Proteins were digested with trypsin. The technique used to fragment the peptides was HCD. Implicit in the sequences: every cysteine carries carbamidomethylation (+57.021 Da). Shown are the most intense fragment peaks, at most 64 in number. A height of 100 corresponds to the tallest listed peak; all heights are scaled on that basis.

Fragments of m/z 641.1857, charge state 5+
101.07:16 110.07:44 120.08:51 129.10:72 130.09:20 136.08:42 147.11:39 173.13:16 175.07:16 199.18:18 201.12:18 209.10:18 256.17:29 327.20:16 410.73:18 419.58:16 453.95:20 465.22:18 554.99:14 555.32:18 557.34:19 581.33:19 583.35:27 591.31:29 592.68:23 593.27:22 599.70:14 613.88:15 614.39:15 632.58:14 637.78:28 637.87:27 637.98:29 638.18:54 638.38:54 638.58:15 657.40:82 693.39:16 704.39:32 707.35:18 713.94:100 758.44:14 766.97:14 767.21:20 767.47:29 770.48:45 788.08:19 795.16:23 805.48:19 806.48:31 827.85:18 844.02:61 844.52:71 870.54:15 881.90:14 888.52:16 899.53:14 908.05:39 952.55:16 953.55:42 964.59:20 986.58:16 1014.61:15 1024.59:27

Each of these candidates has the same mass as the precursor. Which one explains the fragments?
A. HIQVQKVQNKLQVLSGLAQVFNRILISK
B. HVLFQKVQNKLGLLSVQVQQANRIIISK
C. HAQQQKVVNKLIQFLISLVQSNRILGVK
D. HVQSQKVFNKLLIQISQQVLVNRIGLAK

HAQQQKVVNKLIQFLISLVQSNRILGVK, option C. Matched b and y fragment ions: 2 for A, 2 for B, 21 for C and 3 for D.

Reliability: 0.99
Explained peaks:
mz,ion
101.07,Q immonium
110.07,H immonium
120.08,F immonium
129.10,y1-18
130.09,y1-17
147.11,y1
173.13,int. IS-28
201.12,int. IS
209.10,b2
410.73,b7^2
465.22,b4
554.99,b14^3
555.32,b14^3 isotope
557.34,y10^2
581.33,b10^2
592.68,b15^3
613.88,y11^2
614.39,y11^2 isotope
637.78,precursor-17^5
637.87,b11^2
657.40,y12^2
713.94,y13^2
758.44,b13^2
770.48,y14^2
827.85,y22^3
844.02,y15^2
844.52,y15^2 isotope
870.54,y23^3
888.52,b15^2
899.53,y16-17^2
908.05,y16^2
964.59,y17^2
1014.61,y9